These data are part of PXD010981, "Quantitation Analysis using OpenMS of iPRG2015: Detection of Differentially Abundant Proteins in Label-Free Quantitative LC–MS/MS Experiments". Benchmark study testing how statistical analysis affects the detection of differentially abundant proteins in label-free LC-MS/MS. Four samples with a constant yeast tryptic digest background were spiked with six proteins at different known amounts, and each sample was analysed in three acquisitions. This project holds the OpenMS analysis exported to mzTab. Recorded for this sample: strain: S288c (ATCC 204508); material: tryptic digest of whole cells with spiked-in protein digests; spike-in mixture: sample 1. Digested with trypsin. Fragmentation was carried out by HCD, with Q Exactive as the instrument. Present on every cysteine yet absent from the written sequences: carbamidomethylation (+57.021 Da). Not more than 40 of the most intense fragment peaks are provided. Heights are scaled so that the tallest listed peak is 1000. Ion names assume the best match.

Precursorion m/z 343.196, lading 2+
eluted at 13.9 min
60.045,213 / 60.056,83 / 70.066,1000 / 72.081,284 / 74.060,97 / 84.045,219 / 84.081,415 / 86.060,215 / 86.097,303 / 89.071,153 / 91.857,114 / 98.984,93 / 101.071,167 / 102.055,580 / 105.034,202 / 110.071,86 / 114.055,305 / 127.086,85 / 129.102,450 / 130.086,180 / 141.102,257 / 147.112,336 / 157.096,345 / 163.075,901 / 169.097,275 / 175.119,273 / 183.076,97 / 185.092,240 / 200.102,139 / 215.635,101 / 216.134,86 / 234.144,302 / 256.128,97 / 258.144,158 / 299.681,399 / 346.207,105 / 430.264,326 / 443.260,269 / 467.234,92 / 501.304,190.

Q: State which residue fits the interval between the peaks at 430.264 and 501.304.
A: The spacing comes out at 71.040. That corresponds to alanine (A), residue mass 71.037.

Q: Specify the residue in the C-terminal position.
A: Lysine, K.

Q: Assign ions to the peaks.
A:
ion	m/z
y1 +K	147.112
y2 +S	234.144
y4 +PV	430.264
y4++	215.635
y5 +A	501.304
y6++ +P	299.681
b2 +SP	185.092
b3 +A	256.128
y1-H2O	129.102
y1-NH3	130.086
y2-H2O	216.134
a1	60.045
a2	157.096
int PA-CO	141.102
int PA	169.097
Imm-P	70.066
Imm-V	72.081
Imm-K-NH3	84.081

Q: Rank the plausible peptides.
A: SPAPVSK
Est. probability: 99%